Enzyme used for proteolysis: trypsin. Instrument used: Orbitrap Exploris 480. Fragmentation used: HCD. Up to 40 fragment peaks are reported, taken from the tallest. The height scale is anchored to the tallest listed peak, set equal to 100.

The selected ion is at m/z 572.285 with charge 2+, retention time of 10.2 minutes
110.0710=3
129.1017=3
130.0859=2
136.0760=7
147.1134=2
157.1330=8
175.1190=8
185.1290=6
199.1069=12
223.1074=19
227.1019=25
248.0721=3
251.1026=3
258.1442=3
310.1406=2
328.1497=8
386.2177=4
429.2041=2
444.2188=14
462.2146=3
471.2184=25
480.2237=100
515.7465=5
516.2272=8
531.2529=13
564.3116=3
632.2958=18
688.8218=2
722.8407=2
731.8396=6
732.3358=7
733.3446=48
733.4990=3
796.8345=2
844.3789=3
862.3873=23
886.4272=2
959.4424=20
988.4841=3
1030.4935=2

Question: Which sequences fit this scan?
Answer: LAPETTSPGDR (almost certain, 99%)

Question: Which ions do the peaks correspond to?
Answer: 157.1330 a(2)+ | 175.1190 y(1)+ | 185.1290 b(2)+ | 199.1069 int. PE-CO | 227.1019 int. PE | 310.1406 int. PET-H2O | 328.1497 int. PET | 444.2188 y(4)+ | 471.2184 y(9)-H2O++ | 480.2237 y(9)++ | 515.7465 y(10)++ | 516.2272 int. PETTS | 531.2529 y(5)+ | 632.2958 y(6)+ | 733.3446 y(7)+ | 844.3789 y(8)-H2O+ | 862.3873 y(8)+ | 959.4424 y(9)+ | 1030.4935 y(10)+

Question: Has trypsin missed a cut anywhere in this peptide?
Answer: Missed cleavages: none.

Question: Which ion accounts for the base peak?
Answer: m/z 480.2237 is assigned as y(9)++, that is, the last 9 residues (PETTSPGDR), charge 2+.

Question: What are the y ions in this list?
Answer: y1, y4, y5, y6, y7, y8, y9 and y10.